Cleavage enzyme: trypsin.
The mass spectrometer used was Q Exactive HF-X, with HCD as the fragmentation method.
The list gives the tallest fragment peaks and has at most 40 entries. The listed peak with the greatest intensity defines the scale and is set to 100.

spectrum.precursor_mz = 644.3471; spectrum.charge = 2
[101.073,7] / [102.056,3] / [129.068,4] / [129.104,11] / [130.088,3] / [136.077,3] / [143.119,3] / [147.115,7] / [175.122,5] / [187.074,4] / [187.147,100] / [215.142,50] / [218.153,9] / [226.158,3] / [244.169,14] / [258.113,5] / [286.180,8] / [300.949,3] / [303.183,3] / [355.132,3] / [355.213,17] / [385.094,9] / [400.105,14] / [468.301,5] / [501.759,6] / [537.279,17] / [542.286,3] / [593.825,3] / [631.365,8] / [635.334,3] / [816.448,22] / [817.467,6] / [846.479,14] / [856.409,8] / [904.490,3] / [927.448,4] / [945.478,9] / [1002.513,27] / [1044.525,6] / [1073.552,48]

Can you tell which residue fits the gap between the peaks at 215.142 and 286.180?
Spacing 71.038 -> alanine (A), residue mass 71.037.

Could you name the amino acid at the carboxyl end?
K, lysine.

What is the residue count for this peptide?
Residue count: 12.

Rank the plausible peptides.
{"TLAGEGQYLHAK": "high, 99%"}

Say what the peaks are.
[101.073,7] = Q immonium / [102.056,3] = E immonium / [129.068,4] = AG internal / [129.104,11] = y1-H2O / [130.088,3] = y1-NH3 / [136.077,3] = Y immonium / [143.119,3] = unassigned / [147.115,7] = y1 / [175.122,5] = unassigned / [187.074,4] = GE internal / [187.147,100] = a2 / [215.142,50] = b2 / [218.153,9] = y2 / [226.158,3] = unassigned / [244.169,14] = unassigned / [258.113,5] = AGE internal / [286.180,8] = b3 / [300.949,3] = unassigned / [303.183,3] = unassigned / [355.132,3] = unassigned / [355.213,17] = y3 / [385.094,9] = unassigned / [400.105,14] = unassigned / [468.301,5] = y4 / [501.759,6] = y9^2+ / [537.279,17] = y10^2+ / [542.286,3] = unassigned / [593.825,3] = y11^2+ / [631.365,8] = y5 / [635.334,3] = unassigned / [816.448,22] = y7 / [817.467,6] = unassigned / [846.479,14] = unassigned / [856.409,8] = unassigned / [904.490,3] = unassigned / [927.448,4] = unassigned / [945.478,9] = unassigned / [1002.513,27] = y9 / [1044.525,6] = unassigned / [1073.552,48] = y10